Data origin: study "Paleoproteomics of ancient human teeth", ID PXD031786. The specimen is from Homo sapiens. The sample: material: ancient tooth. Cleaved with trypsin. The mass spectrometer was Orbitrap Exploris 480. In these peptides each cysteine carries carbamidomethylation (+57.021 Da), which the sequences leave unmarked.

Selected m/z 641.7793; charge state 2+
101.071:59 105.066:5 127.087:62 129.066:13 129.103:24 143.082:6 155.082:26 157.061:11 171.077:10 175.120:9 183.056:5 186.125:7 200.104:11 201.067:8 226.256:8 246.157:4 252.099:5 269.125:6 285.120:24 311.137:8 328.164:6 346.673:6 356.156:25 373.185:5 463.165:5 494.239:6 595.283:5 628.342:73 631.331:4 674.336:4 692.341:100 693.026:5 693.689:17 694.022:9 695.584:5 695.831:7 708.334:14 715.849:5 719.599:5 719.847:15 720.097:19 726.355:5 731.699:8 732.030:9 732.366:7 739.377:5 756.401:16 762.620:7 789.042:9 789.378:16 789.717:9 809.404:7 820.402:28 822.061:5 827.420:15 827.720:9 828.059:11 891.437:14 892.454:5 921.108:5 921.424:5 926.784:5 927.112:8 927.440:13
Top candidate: none found
Precursor neutral mass: 1281.544 Da